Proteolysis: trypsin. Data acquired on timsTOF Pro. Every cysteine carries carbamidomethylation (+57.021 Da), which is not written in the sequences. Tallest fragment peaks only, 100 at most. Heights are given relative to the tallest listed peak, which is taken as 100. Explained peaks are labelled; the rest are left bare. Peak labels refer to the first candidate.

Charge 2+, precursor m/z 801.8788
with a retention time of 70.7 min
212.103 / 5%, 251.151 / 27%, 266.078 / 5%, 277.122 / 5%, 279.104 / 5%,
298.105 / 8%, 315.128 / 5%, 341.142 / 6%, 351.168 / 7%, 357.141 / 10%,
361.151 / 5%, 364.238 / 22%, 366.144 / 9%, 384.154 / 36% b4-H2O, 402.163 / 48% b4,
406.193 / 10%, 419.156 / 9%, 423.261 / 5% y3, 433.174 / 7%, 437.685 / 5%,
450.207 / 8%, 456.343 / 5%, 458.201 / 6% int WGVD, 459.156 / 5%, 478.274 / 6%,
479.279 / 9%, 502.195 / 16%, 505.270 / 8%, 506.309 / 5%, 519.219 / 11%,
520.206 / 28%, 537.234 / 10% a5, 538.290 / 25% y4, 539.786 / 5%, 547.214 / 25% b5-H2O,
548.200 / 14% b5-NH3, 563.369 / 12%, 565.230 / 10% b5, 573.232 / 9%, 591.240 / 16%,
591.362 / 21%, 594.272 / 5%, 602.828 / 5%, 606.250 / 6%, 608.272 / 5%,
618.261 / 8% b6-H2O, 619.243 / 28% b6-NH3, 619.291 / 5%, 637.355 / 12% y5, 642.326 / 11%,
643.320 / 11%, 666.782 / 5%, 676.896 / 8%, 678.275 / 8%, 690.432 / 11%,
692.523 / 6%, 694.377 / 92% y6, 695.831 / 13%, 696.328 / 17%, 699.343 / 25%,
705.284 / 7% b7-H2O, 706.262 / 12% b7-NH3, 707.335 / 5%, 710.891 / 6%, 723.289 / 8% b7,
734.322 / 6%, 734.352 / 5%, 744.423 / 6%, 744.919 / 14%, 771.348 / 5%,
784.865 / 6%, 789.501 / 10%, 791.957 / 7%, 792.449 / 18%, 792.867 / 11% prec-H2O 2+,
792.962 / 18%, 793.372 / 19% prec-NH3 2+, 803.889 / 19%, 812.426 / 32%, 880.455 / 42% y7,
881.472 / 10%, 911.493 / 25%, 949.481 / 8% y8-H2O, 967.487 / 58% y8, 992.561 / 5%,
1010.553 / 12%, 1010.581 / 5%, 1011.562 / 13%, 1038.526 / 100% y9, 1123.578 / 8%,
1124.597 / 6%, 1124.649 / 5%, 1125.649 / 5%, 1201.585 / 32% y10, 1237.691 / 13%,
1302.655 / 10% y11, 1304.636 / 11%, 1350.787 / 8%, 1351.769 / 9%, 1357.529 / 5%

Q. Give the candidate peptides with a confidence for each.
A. DANTYASWGVDYLK - 99%

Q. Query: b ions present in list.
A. b4, b5 and b7.

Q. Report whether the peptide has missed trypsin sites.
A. No missed cleavages.

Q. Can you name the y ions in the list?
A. y3, y4, y5, y6, y7, y8, y9, y10 and y11.